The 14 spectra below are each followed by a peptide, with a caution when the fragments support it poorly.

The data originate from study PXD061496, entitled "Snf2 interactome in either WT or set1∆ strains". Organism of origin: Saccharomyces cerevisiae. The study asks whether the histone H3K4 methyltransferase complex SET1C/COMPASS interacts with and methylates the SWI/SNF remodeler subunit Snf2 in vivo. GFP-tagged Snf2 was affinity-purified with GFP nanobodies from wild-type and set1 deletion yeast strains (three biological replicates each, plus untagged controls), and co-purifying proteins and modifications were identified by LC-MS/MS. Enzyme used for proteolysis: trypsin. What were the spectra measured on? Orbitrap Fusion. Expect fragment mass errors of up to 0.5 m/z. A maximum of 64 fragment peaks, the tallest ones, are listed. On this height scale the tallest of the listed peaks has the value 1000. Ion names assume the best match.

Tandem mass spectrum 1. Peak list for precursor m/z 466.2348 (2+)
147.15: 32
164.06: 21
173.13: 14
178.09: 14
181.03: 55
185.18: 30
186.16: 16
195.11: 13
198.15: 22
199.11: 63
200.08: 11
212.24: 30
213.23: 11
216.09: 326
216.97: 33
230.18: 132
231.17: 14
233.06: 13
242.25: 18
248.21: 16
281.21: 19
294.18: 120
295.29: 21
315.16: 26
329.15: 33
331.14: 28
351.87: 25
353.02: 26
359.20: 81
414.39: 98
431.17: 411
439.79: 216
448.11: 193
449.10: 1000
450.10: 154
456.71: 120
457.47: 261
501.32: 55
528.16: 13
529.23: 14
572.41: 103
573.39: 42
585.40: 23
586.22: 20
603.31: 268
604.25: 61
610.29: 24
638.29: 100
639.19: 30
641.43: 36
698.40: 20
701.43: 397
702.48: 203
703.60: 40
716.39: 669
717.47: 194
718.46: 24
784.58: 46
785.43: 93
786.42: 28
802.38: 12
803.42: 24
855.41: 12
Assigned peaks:
| m/z | ion |
|---|---|
| 147.15 | y1 +K |
| 294.18 | y2 +F |
| 431.17 | y3 +H |
| 603.31 | y4 +D[Carbamidomethyl] |
| 716.39 | y5 +I |
| 216.09 | b2 +SQ |
| 329.15 | b3 +I |
| 501.32 | b4 +D[Carbamidomethyl] |
| 638.29 | b5 +H |
| 785.43 | b6 +F |
| 698.40 | y5-H2O |
| 198.15 | b2-H2O |
| 199.11 | b2-NH3 |
| 610.29 | a5 |
| 457.47 | precursor-H2O++ |
| 604.25 | y4 isotope |
| 639.19 | b5 isotope |
| 717.47 | y5 isotope |
| 786.42 | b6 isotope |
Proposed peptide: SQID[Carbamidomethyl]HFK, 90%
Cleavages seen: 5 of 6
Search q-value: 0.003
Source protein: SWI/SNF complex subunit SWI3 (SWI3, P32591)
Observed mass: 930.455 Da

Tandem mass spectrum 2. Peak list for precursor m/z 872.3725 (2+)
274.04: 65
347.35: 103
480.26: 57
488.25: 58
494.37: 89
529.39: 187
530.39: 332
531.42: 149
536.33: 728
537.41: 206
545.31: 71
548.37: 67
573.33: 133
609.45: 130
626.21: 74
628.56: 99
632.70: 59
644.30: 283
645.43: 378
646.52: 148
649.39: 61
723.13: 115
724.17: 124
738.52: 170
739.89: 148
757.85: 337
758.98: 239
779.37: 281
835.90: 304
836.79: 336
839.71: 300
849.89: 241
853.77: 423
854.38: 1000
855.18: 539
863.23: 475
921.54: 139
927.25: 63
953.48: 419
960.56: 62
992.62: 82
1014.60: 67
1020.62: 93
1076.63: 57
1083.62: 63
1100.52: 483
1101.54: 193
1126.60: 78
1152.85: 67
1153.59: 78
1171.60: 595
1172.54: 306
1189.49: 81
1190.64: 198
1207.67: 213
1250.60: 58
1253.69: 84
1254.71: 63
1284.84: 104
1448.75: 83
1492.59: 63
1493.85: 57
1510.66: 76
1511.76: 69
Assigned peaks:
| m/z | ion |
|---|---|
| 347.35 | y3 +LSK |
| 494.37 | y4 +F |
| 609.45 | y5 +D |
| 953.48 | y8 +NDD |
| 1100.52 | y9 +M[Oxidation] |
| 1171.60 | y10 +A |
| 779.37 | y13++ +TD[Carbamidomethyl]L |
| 836.79 | y14++ +D |
| 573.33 | b5 |
| 644.30 | b6 +A |
| 1250.60 | b11 |
| 1510.66 | b13 +FL |
| 1083.62 | y9-NH3 |
| 1153.59 | y10-H2O |
| 626.21 | b6-H2O |
| 1492.59 | b13-H2O |
| 545.31 | a5 |
| 863.23 | precursor-H2O++ |
| 1101.54 | y9 isotope |
| 1172.54 | y10 isotope |
| 1511.76 | b13 isotope |
Proposed peptide: ADTD[Carbamidomethyl]LAM[Oxidation]NDDDFLSK, 65%; alternatively AD[Carbamidomethyl]TDLAM[Oxidation]NDDDFLSK, 5%
Localization is not certain.
Observed mass: 1742.730 Da

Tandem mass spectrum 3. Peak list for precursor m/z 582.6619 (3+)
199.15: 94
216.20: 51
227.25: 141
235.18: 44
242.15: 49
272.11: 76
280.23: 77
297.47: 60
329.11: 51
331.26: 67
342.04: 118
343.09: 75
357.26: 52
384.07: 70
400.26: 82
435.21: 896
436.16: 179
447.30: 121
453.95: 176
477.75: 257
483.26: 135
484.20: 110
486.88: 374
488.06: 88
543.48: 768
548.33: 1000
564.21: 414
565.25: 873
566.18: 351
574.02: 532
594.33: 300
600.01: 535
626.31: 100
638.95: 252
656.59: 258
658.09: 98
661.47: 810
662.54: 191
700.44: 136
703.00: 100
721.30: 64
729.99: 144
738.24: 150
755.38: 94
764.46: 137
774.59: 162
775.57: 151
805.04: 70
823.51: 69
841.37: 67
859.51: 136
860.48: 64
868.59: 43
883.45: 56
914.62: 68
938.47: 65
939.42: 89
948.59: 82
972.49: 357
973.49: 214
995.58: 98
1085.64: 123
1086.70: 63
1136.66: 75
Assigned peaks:
| m/z | ion |
|---|---|
| 272.11 | y2 +PR |
| 435.21 | y3 +Y |
| 548.33 | y4 +I |
| 661.47 | y5 +I |
| 331.26 | y5++ |
| 774.59 | y6 +L |
| 329.11 | b5++ |
| 859.51 | b7 +DS |
| 972.49 | b8 +I |
| 486.88 | b8++ |
| 1085.64 | b9 +L |
| 543.48 | b9++ |
| 600.01 | b10++ +I |
| 656.59 | b11++ +I |
| 738.24 | b12++ +Y |
| 755.38 | b6-NH3 |
| 841.37 | b7-H2O |
| 477.75 | b8-H2O++ |
| 436.16 | y3 isotope |
| 662.54 | y5 isotope |
| 860.48 | b7 isotope |
| 973.49 | b8 isotope |
| 1086.70 | b9 isotope |
Proposed peptide: [Carbamidomethyl]-APFRQDSILIIYPR, 60%; alternatively APFRQD[Carbamidomethyl]SILIIYPR, 5%
Localization is not certain.
Observed mass: 1744.964 Da

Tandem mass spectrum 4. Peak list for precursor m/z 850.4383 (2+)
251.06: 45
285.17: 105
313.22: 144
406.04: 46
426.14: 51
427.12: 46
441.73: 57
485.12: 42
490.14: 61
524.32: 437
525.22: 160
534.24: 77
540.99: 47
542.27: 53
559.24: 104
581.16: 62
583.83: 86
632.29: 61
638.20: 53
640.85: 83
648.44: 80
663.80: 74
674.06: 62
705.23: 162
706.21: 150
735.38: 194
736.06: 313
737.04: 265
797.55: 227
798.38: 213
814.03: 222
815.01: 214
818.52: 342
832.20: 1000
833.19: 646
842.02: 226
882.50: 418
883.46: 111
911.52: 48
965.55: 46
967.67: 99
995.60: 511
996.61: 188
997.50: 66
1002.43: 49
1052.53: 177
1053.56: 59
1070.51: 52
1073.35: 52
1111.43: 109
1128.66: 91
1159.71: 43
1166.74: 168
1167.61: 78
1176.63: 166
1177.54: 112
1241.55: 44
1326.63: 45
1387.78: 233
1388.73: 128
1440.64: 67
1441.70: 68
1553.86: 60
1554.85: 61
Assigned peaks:
| m/z | ion |
|---|---|
| 534.24 | y4 |
| 648.44 | y5 +N |
| 705.23 | y6 +G |
| 818.52 | y7 +L |
| 965.55 | y8 +F |
| 1176.63 | y10 +PN |
| 1387.78 | y12 +PN |
| 313.22 | b2 +[Carbamidomethyl]-RV |
| 524.32 | b4 +PN |
| 735.38 | b6 +PN |
| 882.50 | b7 +F |
| 441.73 | b7++ |
| 995.60 | b8 +L |
| 1052.53 | b9 +G |
| 1166.74 | b10 +N |
| 583.83 | b10++ |
| 1326.63 | b11 +C[Carbamidomethyl] |
| 1440.64 | b12 +N |
| 1553.86 | b13 +I |
| 1159.71 | y10-NH3 |
| 285.17 | a2 |
| 525.22 | b4 isotope |
| 883.46 | b7 isotope |
| 996.61 | b8 isotope |
| 1053.56 | b9 isotope |
| 1167.61 | b10 isotope |
| 1177.54 | y10 isotope |
| 1388.73 | y12 isotope |
| 1441.70 | b12 isotope |
| 1554.85 | b13 isotope |
Proposed peptide: [Carbamidomethyl]-RVPNPNFLGNC[Carbamidomethyl]NIK, 70%
Observed mass: 1698.862 Da

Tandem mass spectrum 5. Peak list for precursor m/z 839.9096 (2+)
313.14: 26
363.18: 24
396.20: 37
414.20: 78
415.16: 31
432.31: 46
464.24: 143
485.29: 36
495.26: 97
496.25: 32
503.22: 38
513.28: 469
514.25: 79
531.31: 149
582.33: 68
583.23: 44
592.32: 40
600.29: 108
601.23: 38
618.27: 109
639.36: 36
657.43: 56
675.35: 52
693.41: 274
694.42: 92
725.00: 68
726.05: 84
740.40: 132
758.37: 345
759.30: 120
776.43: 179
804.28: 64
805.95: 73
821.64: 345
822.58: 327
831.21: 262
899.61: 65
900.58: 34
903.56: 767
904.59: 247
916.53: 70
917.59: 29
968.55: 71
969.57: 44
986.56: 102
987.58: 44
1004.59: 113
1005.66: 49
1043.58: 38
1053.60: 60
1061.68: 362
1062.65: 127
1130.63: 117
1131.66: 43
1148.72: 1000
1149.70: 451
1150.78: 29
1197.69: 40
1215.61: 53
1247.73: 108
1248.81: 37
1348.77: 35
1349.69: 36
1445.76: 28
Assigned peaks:
| m/z | ion |
|---|---|
| 363.18 | y3 +ESK |
| 464.24 | y4 +T |
| 592.32 | y5 +Q |
| 693.41 | y6 +T |
| 903.56 | y8 +PI |
| 1004.59 | y9 +T |
| 1061.68 | y10 +G |
| 1148.72 | y11 +S |
| 1247.73 | y12 +V |
| 1348.77 | y13 +T |
| 432.31 | b4 |
| 531.31 | b5 +V |
| 618.27 | b6 +S |
| 675.35 | b7 +G |
| 776.43 | b8 +T |
| 986.56 | b10 +PI |
| 1215.61 | b12 +TQ |
| 1445.76 | b14 +TE |
| 1043.58 | y10-H2O |
| 1130.63 | y11-H2O |
| 313.14 | b3-H2O |
| 414.20 | b4-H2O |
| 513.28 | b5-H2O |
| 600.29 | b6-H2O |
| 657.43 | b7-H2O |
| 758.37 | b8-H2O |
| 968.55 | b10-H2O |
| 1197.69 | b12-H2O |
| 831.21 | precursor-H2O++ |
| 694.42 | y6 isotope |
| 759.30 | b8-H2O isotope |
| 904.59 | y8 isotope |
| 1005.66 | y9 isotope |
| 1062.65 | y10 isotope |
| 1149.70 | y11 isotope |
| 1248.81 | y12 isotope |
| 1349.69 | y13 isotope |
Proposed peptide: N[Deamidated]SQTVSGTPITQTESK, 65%; alternatively NSQ[Deamidated]TVSGTPITQTESK, 30%
Localization is not certain.
Source protein: Transcription regulatory protein SNF2 (SNF2, P22082)
Observed mass: 1677.805 Da

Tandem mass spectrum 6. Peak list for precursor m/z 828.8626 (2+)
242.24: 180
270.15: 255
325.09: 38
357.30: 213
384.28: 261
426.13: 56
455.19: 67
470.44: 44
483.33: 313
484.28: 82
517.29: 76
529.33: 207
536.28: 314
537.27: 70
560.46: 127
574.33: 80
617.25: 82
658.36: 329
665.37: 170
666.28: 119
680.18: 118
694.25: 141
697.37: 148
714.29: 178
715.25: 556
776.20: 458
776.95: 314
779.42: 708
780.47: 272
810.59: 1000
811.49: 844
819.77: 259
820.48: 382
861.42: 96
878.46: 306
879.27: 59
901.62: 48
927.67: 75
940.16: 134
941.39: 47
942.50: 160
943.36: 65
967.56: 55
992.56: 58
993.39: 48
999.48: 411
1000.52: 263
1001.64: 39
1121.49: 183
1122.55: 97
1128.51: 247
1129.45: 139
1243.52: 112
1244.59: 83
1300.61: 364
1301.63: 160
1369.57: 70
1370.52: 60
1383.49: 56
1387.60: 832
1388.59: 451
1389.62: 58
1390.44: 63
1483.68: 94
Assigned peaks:
| m/z | ion |
|---|---|
| 536.28 | y4 |
| 665.37 | y5 +E |
| 779.42 | y6 +N |
| 942.50 | y7 +Y |
| 999.48 | y8 +G |
| 1128.51 | y9 +E |
| 1243.52 | y10 +D |
| 1300.61 | y11 +G |
| 1387.60 | y12 +S |
| 694.25 | y12++ |
| 270.15 | b2 +[Carbamidomethyl]-VL |
| 357.30 | b3 +S |
| 529.33 | b5 +GD |
| 658.36 | b6 +E |
| 715.25 | b7 +G |
| 878.46 | b8 +Y |
| 992.56 | b9 +N |
| 1121.49 | b10 +E |
| 1383.49 | b12 +DM[Oxidation] |
| 1369.57 | y12-H2O |
| 1483.68 | y13-NH3 |
| 697.37 | b7-H2O |
| 242.24 | a2 |
| 819.77 | precursor-H2O++ |
| 537.27 | y4 isotope |
| 780.47 | y6 isotope |
| 879.27 | b8 isotope |
| 943.36 | y7 isotope |
| 1000.52 | y8 isotope |
| 1122.55 | b10 isotope |
| 1129.45 | y9 isotope |
| 1244.59 | y10 isotope |
| 1301.63 | y11 isotope |
| 1388.59 | y12 isotope |
Proposed peptide: [Carbamidomethyl]-VLSGDEGYNEDM[Oxidation]VR, 70%
Observed mass: 1655.711 Da

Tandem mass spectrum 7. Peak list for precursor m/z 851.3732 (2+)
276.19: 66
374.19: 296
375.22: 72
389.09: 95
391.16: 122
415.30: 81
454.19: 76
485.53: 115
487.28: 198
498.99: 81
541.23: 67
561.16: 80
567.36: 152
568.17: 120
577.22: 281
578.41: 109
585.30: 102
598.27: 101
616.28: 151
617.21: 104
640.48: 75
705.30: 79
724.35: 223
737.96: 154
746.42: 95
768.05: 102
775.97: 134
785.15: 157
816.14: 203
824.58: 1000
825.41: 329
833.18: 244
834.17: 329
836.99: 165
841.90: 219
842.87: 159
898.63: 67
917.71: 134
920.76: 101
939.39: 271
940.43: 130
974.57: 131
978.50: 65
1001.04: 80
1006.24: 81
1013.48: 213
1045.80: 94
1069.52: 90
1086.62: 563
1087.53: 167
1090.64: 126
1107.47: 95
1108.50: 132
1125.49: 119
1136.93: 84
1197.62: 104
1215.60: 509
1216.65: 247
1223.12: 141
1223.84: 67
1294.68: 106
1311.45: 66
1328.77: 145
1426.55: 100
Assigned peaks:
| m/z | ion |
|---|---|
| 276.19 | y2 +EK |
| 391.16 | y3 +D |
| 577.22 | y4 +W |
| 724.35 | y5 +F |
| 825.41 | y6 +T |
| 939.39 | y7 +N |
| 1086.62 | y8 +F |
| 1215.60 | y9 +E |
| 1328.77 | y10 +L |
| 374.19 | b3 +[Carbamidomethyl]-NSD |
| 487.28 | b4 +L |
| 616.28 | b5 +E |
| 978.50 | b8 +FNT |
| 1125.49 | b9 +F |
| 1426.55 | b11 +WD |
| 1069.52 | y8-NH3 |
| 598.27 | b5-H2O |
| 746.42 | b6-NH3 |
| 1107.47 | b9-H2O |
| 1108.50 | b9-NH3 |
| 1294.68 | b10-NH3 |
| 375.22 | b3 isotope |
| 578.41 | y4 isotope |
| 940.43 | y7 isotope |
| 1087.53 | y8 isotope |
| 1216.65 | y9 isotope |
Proposed peptide: [Carbamidomethyl]-NSDLEFNTFWDEK, 50%; alternatively NSD[Carbamidomethyl]LEFNTFWDEK, 20%
Localization is not certain.
Observed mass: 1700.732 Da

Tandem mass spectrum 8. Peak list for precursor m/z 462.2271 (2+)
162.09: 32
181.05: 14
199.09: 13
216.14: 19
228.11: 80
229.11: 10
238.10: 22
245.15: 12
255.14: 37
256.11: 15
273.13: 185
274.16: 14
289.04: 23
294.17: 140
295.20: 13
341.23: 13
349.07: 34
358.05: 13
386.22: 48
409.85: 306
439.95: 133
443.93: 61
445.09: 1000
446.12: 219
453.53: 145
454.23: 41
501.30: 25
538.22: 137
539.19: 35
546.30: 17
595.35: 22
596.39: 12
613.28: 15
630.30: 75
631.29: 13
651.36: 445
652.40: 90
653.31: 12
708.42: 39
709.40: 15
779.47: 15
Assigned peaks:
| m/z | ion |
|---|---|
| 294.17 | y2 +FK |
| 538.22 | y4 +DE |
| 651.36 | y5 +L |
| 273.13 | b2 +[Carbamidomethyl]-SQ |
| 386.22 | b3 +L |
| 501.30 | b4 +D |
| 630.30 | b5 +E |
| 255.14 | b2-H2O |
| 453.53 | precursor-H2O++ |
| 539.19 | y4 isotope |
| 631.29 | b5 isotope |
| 652.40 | y5 isotope |
Proposed peptide: [Carbamidomethyl]-SQLDEFK, 85%
Cleavages seen: 4 of 6
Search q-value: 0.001
Source protein: SWI/SNF global transcription activator complex subunit SWP82 (SWP82, P43554)
Observed mass: 922.440 Da

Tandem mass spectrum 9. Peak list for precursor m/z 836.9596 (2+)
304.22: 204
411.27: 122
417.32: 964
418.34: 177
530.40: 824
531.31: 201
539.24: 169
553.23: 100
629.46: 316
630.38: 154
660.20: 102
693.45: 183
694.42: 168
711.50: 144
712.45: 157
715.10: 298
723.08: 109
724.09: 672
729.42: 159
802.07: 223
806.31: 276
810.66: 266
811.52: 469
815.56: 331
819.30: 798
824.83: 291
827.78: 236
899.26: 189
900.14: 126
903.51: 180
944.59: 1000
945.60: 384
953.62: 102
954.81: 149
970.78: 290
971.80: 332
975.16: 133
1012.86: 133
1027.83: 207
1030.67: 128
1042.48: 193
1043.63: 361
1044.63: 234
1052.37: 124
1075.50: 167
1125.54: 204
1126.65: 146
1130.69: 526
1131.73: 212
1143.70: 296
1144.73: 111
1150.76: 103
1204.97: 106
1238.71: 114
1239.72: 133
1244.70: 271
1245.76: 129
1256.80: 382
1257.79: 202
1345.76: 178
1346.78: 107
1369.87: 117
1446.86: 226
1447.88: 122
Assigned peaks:
| m/z | ion |
|---|---|
| 304.22 | y2 +ER |
| 417.32 | y3 +L |
| 530.40 | y4 +I |
| 629.46 | y5 +V |
| 815.56 | y6 +E[Carbamidomethyl] |
| 944.59 | y7 +E |
| 1043.63 | y8 +V |
| 1130.69 | y9 +S |
| 1244.70 | y10 +N |
| 1345.76 | y11 +T |
| 1446.86 | y12 +T |
| 724.09 | y12++ |
| 630.38 | b6 |
| 729.42 | b7 +V |
| 1143.70 | b10 +EE[Carbamidomethyl]V |
| 1256.80 | b11 +I |
| 1369.87 | b12 +L |
| 411.27 | b4-H2O |
| 711.50 | b7-H2O |
| 712.45 | b7-NH3 |
| 1238.71 | b11-H2O |
| 1239.72 | b11-NH3 |
| 418.34 | y3 isotope |
| 531.31 | y4 isotope |
| 945.60 | y7 isotope |
| 1131.73 | y9 isotope |
| 1144.73 | b10 isotope |
| 1245.76 | y10 isotope |
| 1257.79 | b11 isotope |
| 1346.78 | y11 isotope |
| 1447.88 | y12 isotope |
Proposed peptide: LITTNSVEE[Carbamidomethyl]VILER, 70%
Observed mass: 1671.905 Da

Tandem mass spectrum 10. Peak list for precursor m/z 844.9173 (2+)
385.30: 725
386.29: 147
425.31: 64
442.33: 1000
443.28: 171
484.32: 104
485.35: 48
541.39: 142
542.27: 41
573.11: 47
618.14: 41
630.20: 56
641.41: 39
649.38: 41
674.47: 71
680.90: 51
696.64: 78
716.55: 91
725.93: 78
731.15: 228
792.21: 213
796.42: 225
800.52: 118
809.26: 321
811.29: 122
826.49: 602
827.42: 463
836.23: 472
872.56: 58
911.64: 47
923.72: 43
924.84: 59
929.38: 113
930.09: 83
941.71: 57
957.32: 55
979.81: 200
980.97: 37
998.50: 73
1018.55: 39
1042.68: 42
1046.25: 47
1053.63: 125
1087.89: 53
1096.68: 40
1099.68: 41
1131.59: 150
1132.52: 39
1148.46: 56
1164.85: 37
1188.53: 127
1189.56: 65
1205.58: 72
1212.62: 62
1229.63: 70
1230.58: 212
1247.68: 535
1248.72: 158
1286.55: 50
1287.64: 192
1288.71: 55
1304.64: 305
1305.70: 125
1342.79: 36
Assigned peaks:
| m/z | ion |
|---|---|
| 385.30 | y3 +PIR |
| 484.32 | y4 +V |
| 911.64 | y7 +E[Carbamidomethyl]QL |
| 998.50 | y8 +S |
| 1099.68 | y9 +T |
| 1342.79 | y11 +NE |
| 1205.58 | b10 |
| 1304.64 | b11 +V |
| 541.39 | y9-H2O++ |
| 573.11 | b5-NH3 |
| 1188.53 | b10-NH3 |
| 1286.55 | b11-H2O |
| 1287.64 | b11-NH3 |
| 836.23 | precursor-H2O++ |
| 386.29 | y3 isotope |
| 1189.56 | b10-NH3 isotope |
| 1288.71 | b11-NH3 isotope |
| 1305.70 | b11 isotope |
Proposed peptide: QAM[Oxidation]NETSE[Carbamidomethyl]QLVPIR, 45%; alternatively [Carbamidomethyl]-QAM[Oxidation]NETSEQLVPIR, 10%; alternatively QAM[Oxidation]NE[Carbamidomethyl]TSEQLVPIR, 10%
Localization is not certain.
Observed mass: 1687.820 Da

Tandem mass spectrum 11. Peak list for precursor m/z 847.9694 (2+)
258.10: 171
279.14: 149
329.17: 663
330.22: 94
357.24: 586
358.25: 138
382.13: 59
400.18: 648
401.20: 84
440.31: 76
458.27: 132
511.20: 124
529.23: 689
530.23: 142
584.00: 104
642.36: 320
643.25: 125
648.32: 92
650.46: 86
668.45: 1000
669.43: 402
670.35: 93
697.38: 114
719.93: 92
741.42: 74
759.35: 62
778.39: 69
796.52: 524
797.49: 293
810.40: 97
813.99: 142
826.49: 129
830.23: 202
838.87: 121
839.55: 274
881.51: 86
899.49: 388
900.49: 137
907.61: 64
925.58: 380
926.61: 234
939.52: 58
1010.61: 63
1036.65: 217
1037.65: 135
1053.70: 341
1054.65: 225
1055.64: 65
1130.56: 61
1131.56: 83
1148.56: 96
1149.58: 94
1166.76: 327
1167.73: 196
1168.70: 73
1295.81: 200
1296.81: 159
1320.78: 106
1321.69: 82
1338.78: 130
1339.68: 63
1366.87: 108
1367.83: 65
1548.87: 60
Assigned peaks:
| m/z | ion |
|---|---|
| 357.24 | y3 +PLK |
| 458.27 | y4 +T |
| 668.45 | y6 +PL |
| 796.52 | y7 +K |
| 925.58 | y8 +E |
| 1053.70 | y9 +Q |
| 1166.76 | y10 +L |
| 584.00 | y10++ |
| 1295.81 | y11 +E |
| 648.32 | y11++ |
| 1366.87 | y12 +A |
| 258.10 | b2 +[Formyl]-TQ |
| 329.17 | b3 +A |
| 400.18 | b4 +A |
| 529.23 | b5 +E |
| 642.36 | b6 +L |
| 899.49 | b8 +QE |
| 1338.78 | b12 |
| 440.31 | y4-H2O |
| 650.46 | y6-H2O |
| 778.39 | y7-H2O |
| 907.61 | y8-H2O |
| 1036.65 | y9-NH3 |
| 382.13 | b4-H2O |
| 511.20 | b5-H2O |
| 881.51 | b8-H2O |
| 1010.61 | b9-NH3 |
| 1320.78 | b12-H2O |
| 838.87 | precursor-H2O++ |
| 358.25 | y3 isotope |
| 401.20 | b4 isotope |
| 530.23 | b5 isotope |
| 643.25 | b6 isotope |
| 669.43 | y6 isotope |
| 797.49 | y7 isotope |
| 900.49 | b8 isotope |
| 926.61 | y8 isotope |
| 1037.65 | y9-NH3 isotope |
| 1054.65 | y9 isotope |
| 1167.73 | y10 isotope |
| 1296.81 | y11 isotope |
| 1339.68 | b12 isotope |
| 1367.83 | y12 isotope |
Proposed peptide: [Formyl]-TQAAELQEKPLTPLK, 85%
Cleavages seen: 10 of 14
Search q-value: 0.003
Source protein: Transcription regulatory protein SNF6 (SNF6, P18888)
Observed mass: 1693.924 Da

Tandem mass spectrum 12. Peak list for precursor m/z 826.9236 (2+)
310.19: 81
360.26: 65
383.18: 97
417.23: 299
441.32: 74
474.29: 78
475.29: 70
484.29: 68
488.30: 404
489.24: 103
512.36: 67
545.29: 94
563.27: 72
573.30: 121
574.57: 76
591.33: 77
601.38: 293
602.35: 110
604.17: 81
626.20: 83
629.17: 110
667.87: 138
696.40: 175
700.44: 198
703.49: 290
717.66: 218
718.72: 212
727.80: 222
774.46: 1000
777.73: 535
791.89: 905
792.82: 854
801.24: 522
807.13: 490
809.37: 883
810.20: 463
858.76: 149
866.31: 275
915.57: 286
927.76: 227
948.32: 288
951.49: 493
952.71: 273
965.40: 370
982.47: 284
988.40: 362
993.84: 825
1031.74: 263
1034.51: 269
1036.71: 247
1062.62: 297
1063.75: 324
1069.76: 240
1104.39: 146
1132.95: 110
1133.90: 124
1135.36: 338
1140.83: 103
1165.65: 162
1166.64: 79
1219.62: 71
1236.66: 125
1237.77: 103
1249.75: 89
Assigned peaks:
| m/z | ion |
|---|---|
| 360.26 | y3 +GQR |
| 417.23 | y4 +G |
| 488.30 | y5 +A |
| 601.38 | y6 +I |
| 700.44 | y7 +V |
| 915.57 | y10 +GAS |
| 1062.62 | y11 +F |
| 591.33 | b5 |
| 866.31 | b8 +FGA |
| 1165.65 | b11 +SVI |
| 1236.66 | b12 +A |
| 573.30 | b5-H2O |
| 1034.51 | b10-H2O |
| 1219.62 | b12-NH3 |
| 563.27 | a5 |
| 489.24 | y5 isotope |
| 602.35 | y6 isotope |
| 1166.64 | b11 isotope |
| 1237.77 | b12 isotope |
Proposed peptide: SAFVE[Carbamidomethyl]FGASVIAGGQR, 60%; alternatively [Carbamidomethyl]-SAFVEFGASVIAGGQR, 15%
Localization is not certain.
Observed mass: 1651.833 Da

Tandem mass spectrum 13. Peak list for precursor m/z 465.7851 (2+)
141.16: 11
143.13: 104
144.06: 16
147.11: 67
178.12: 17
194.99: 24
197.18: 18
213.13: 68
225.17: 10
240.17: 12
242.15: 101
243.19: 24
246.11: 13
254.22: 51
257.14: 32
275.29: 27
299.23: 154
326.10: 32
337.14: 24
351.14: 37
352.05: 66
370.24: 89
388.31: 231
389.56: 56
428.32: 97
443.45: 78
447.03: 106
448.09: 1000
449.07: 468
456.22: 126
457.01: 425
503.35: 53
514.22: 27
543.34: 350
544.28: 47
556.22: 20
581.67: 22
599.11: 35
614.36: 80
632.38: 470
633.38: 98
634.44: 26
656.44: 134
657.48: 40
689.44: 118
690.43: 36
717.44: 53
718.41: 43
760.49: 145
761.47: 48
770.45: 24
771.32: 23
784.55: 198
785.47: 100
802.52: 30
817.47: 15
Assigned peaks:
| m/z | ion |
|---|---|
| 147.11 | y1 +K |
| 275.29 | y2 +K |
| 388.31 | y3 +I |
| 503.35 | y4 +D |
| 632.38 | y5 +E |
| 760.49 | y6 +K |
| 299.23 | b2 +[Carbamidomethyl]-IK |
| 428.32 | b3 +E |
| 543.34 | b4 +D |
| 656.44 | b5 +I |
| 784.55 | b6 +K |
| 257.14 | y2-H2O |
| 370.24 | y3-H2O |
| 614.36 | y5-H2O |
| 143.13 | a1 |
| 457.01 | precursor-H2O++ |
| 544.28 | b4 isotope |
| 633.38 | y5 isotope |
| 657.48 | b5 isotope |
| 761.47 | y6 isotope |
| 785.47 | b6 isotope |
Proposed peptide: [Carbamidomethyl]-IKEDIKK, 70%
Observed mass: 929.556 Da

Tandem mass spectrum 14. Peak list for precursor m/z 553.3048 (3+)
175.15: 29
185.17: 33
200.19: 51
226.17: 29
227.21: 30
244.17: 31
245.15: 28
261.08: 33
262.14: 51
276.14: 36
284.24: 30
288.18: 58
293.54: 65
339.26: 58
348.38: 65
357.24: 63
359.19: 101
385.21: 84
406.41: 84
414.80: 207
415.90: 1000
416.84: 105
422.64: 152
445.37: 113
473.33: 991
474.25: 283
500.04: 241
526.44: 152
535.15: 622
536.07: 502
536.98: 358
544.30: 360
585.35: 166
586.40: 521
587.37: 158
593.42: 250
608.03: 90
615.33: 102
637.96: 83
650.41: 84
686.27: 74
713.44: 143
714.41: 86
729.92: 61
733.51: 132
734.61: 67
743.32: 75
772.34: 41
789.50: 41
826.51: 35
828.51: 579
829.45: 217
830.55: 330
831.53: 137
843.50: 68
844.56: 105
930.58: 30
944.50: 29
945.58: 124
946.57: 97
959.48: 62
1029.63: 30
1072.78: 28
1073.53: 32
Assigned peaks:
| m/z | ion |
|---|---|
| 359.19 | y6++ |
| 830.55 | y7 +I |
| 415.90 | y7++ |
| 945.58 | y8 +N[Deamidated] |
| 713.44 | b7 |
| 357.24 | b7++ |
| 828.51 | b8 +N[Deamidated] |
| 414.80 | b8++ |
| 593.42 | b11++ +IDE |
| 473.33 | y4 or y8++ |
| 714.41 | b7 isotope |
| 829.45 | b8 isotope |
| 831.53 | y7 isotope |
Proposed peptide: VVTNALDN[Deamidated]IDEKVVK, 70%
Observed mass: 1656.893 Da